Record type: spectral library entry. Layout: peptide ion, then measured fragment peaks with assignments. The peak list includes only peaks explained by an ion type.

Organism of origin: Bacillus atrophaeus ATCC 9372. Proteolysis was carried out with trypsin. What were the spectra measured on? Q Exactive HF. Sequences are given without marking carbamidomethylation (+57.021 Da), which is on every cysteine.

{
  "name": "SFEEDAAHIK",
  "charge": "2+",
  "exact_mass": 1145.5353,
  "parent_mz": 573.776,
  "msms": [[207.112, 100, "a_2"], [235.107, 25, "b_2"], [912.441, 23, "y_8"], [783.400, 22, "y_7"], [86.097, 21, "immonium L/I"], [129.102, 14, "y_1-H2O"], [147.112, 14, "y_1"], [654.351, 13, "y_6"], [84.081, 12, "immonium K-NH3"], [397.255, 11, "y_3"], [120.081, 11, "immonium F"], [447.717, 10, "y_8-H2O²⁺"], [130.086, 10, "y_1-NH3"], [110.071, 8, "immonium H"], [260.197, 7, "y_2"], [539.331, 7, "y_5"], [84.045, 4, "immonium E-H2O"]]
}
Reliability: 0.99

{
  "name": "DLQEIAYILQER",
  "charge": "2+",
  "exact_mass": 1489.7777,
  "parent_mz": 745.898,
  "msms": [[892.487, 100, "y_7"], [821.451, 53, "y_6"], [1005.572, 44, "y_8"], [201.123, 43, "a_2"], [1134.613, 37, "y_9"], [486.218, 35, "b_4"], [258.108, 31, "int(QE)"], [545.303, 28, "y_4"], [658.386, 24, "y_5"], [357.176, 23, "b_3"], [229.118, 22, "b_2"], [432.220, 16, "y_3"], [175.119, 13, "y_1"], [622.835, 12, "y_10-H2O²⁺"], [136.075, 10, "immonium Y"], [371.192, 9, "int(LQE)"], [242.150, 7, "int(LQ)"], [670.343, 6, "b_6"], [304.161, 6, "y_2"], [599.301, 5, "b_5"], [1245.642, 5, "y_10-NH3"], [469.193, 4, "b_4-NH3"], [240.097, 4, "int(QE-H2O)"], [458.223, 4, "a_4"], [230.114, 4, "int(QE-CO)"], [528.278, 3, "y_4-NH3"], [468.207, 3, "b_4-H2O"], [571.305, 3, "a_5"], [875.464, 3, "y_7-NH3"], [353.183, 3, "int(LQE-H2O)"]]
}
Reliability: 0.99

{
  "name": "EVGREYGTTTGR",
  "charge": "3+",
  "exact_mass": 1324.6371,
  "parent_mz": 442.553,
  "msms": [[136.076, 100, "immonium Y"], [553.274, 93, "b_5-H2O"], [549.270, 87, "y_10²⁺"], [333.188, 68, "y_3"], [434.236, 56, "y_4"], [773.356, 43, "b_7-H2O"], [201.123, 33, "a_2"], [424.229, 29, "b_4-H2O"], [592.308, 28, "y_6"], [102.055, 23, "a_1"], [175.118, 23, "y_1"], [574.294, 21, "y_6-H2O"], [535.285, 19, "y_5"], [716.333, 17, "b_6-H2O"], [232.140, 16, "y_2"], [598.805, 13, "y_11²⁺"]]
}
Reliability: 0.99

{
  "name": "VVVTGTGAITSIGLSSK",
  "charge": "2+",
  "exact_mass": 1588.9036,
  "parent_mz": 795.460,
  "msms": [[199.144, 100, "b_2"], [171.149, 56, "a_2"], [792.445, 54, "y_8"], [1292.703, 51, "y_14"], [1191.656, 50, "y_13"], [1033.593, 48, "y_11"], [905.532, 35, "y_9"], [491.283, 30, "y_5"], [1134.636, 25, "y_12"], [691.400, 23, "y_7"], [976.561, 20, "y_10"], [201.123, 20, "int(VT)"], [298.213, 19, "b_3"], [1391.769, 19, "y_15"], [321.177, 18, "y_3"], [147.113, 15, "y_1"], [129.102, 14, "y_1-H2O"], [604.365, 14, "y_6"], [687.386, 11, "y_15-H2O²⁺"], [637.845, 10, "y_14-H2O²⁺"], [1274.682, 9, "y_14-H2O"], [399.261, 8, "b_4"], [173.128, 8, "int(VT-CO)"], [1173.650, 8, "y_13-H2O"], [130.087, 7, "y_1-NH3"], [300.193, 7, "int(VVT)"], [667.376, 7, "b_8-H2O"], [282.180, 7, "int(VVT-H2O)"]]
}
Reliability: 0.99

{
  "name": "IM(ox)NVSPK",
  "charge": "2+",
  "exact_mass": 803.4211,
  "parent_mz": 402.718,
  "msms": [[86.097, 100, "immonium L/I"], [244.166, 19, "y_2"], [129.103, 18, "y_1-H2O"], [84.081, 17, "immonium K-NH3"], [147.113, 14, "y_1"], [544.308, 12, "y_5"], [331.197, 10, "y_3"], [370.718, 9, "prec-CH4SO²⁺"], [627.350, 7, "y_6-CH4SO"], [197.129, 7, "b_2-CH4SO"], [70.066, 7, "immonium P"], [261.128, 6, "b_2"], [72.081, 6, "immonium V"], [691.344, 5, "y_6"], [226.154, 3, "y_2-H2O"]]
}
Reliability: 0.99